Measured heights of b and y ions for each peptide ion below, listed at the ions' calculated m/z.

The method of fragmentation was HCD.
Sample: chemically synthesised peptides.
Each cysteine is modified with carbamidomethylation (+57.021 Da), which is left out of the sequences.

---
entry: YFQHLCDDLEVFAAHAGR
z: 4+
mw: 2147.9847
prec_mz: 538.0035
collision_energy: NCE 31
productMz: [1321.552,1300.628,1192.509,1185.601,1079.425,1070.574,964.398,957.490,855.904,849.371,828.448,787.375,730.833,729.379,710.814,689.341,662.648,650.818,613.625,596.758,593.304,582.311,576.257,570.939,540.216,535.791,525.252,511.274,482.703,479.249,440.236,439.198,425.189,414.727,365.193,345.174,311.139,303.178,291.659,256.140,232.140,220.622,175.119]
intensity: [7,1,6,2,29,2,3,13,10,2,32,11,11,100,2,10,26,7,3,4,7,100,8,23,17,10,3,68,5,29,60,4,2,42,67,2,12,36,27,18,13,24,9]
assignment: ["b10","y12","b9","y11","b8","y10","b7","y9","y15++","b6","y8","y14++","y13++","y7","b11++","b5","y17+++","y12++","y16+++","b9++","y11++","y6","b4","y15+++","b8++","y10++","y14+++","y5","b7++","y9++","y4","b3","b6++","y8++","y7++","b5++","b2","y3","y6++","y5++","y2","y4++","y1"]

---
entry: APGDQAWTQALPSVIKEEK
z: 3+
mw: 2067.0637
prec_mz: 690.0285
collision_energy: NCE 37
productMz: [1342.758,1139.548,1113.651,1042.614,1026.464,955.427,929.530,832.477,827.368,745.445,726.321,646.377,557.329,540.241,533.293,469.204,465.269,416.742,405.198,341.146,276.155,267.150,226.119,169.097,147.113]
intensity: [2,2,6,7,17,25,100,28,12,14,35,26,4,25,40,41,29,2,19,7,12,3,3,9,11]
assignment: ["y12","b11","y10","y9","b10","b9","y8","y7","b8","y6","b7","y5","y10++","b6","y4","b5","y8++","y7++","y3","b4","y2","y4++","b3","b2","y1"]

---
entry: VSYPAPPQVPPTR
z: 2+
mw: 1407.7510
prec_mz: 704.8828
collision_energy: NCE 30
productMz: [1222.658,1059.595,962.542,939.493,891.505,794.452,697.399,611.833,569.341,530.301,518.261,481.775,470.272,447.224,446.256,397.730,187.108,175.119]
intensity: [2,34,7,2,37,10,1,14,2,16,2,3,18,2,100,5,2,3]
assignment: ["y11","y10","y9","b9","y8","y7","y6","y11++","y5","y10++","b5","y9++","y4","b4","y8++","y7++","b2","y1"]

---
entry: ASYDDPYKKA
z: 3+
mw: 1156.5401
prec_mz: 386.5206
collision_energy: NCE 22
productMz: [836.415,721.388,606.361,552.194,543.759,534.753,509.308,500.243,418.711,361.198,346.245,303.684,218.150,159.076]
intensity: [12,8,18,1,100,8,2,99,13,7,2,23,4,15]
assignment: ["y7","y6","y5","b5","y9++","b9++","y4","y8++","y7++","y6++","y3","y5++","y2","b2"]

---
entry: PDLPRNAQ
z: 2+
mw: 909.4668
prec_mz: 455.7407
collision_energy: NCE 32
productMz: [813.421,764.405,698.394,693.368,585.310,488.258,382.706,347.188,326.171,218.114,213.087,147.076]
intensity: [60,6,48,5,100,3,2,2,8,2,79,20]
assignment: ["y7","b7","y6","b6","y5","y4","b7++","b6++","b3","y2","b2","y1"]

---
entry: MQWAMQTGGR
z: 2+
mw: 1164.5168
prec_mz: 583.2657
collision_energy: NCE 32
productMz: [1034.484,906.425,720.346,649.309,518.268,517.223,453.716,446.186,390.210,289.162,260.106,175.119]
intensity: [4,100,49,32,14,6,2,9,11,5,52,4]
assignment: ["y9","y8","y7","y6","y5","b4","y8++","b3","y4","y3","b2","y1"]

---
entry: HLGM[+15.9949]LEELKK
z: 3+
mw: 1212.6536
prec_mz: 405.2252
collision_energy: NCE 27
productMz: [939.460,826.376,759.461,697.334,646.377,568.291,538.805,534.281,517.334,482.263,455.207,453.752,388.292,380.234,349.171,323.692,308.172,284.649,275.208,259.171,251.150,228.107,194.650,147.113]
intensity: [2,4,8,6,28,36,7,2,48,9,100,2,22,5,3,3,41,2,20,3,24,30,4,20]
assignment: ["b8","b7","y6","b6","y5","b5","y9++","b9++","y4","y8++","b4","y7++","y3","y6++","b6++","y5++","b3","b5++","y2","y4++","b2","b4++","y3++","y1"]

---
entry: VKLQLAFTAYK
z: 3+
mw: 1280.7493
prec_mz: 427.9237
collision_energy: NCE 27
productMz: [1054.593,941.509,813.451,800.503,700.366,653.434,629.329,591.848,582.397,482.261,469.313,381.213,341.255,327.221,315.168,310.176,291.702,241.634,235.160,228.171,147.113]
intensity: [1,3,8,3,38,16,100,22,21,67,19,42,4,2,10,39,9,4,3,7,17]
assignment: ["y9","y8","y7","b7","y6","b6","y5","y10++","b5","y4","b4","y3","b3","b6++","y5++","y2","b5++","y4++","b4++","b2","y1"]

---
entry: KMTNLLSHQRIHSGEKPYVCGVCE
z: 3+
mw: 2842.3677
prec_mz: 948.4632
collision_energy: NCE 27
productMz: [1358.144,1292.623,1268.649,1242.100,1219.115,1190.604,1128.536,1110.589,1071.994,1061.055,1028.478,983.396,930.997,866.949,788.433,730.401,701.401,624.212,464.181,308.091,260.143,148.060]
intensity: [8,16,29,11,11,13,16,36,17,17,8,18,65,26,7,12,8,16,5,100,7,7]
assignment: ["y23++","y22++","b22++","y21++","b21++","b20++","y19++","b19++","y18++","b18++","y17++","y8","b16++","b15++","b7","b12++","b6","y5","y4","y2","b2","y1"]

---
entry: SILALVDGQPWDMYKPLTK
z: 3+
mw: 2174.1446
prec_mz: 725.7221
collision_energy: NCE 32
productMz: [1278.655,1181.602,995.523,988.021,931.479,895.961,880.496,839.419,789.885,749.456,732.371,639.831,586.392,498.329,458.297,385.245,361.245,314.207,248.160,201.123,147.113]
intensity: [100,14,24,9,11,14,17,23,26,10,17,76,15,7,51,29,4,56,12,85,10]
assignment: ["y10","y9","y8","y17++","y16++","y15++","y7","y14++","y13++","y6","y12++","y10++","y5","b5","y4","b4","y3","b3","y2","b2","y1"]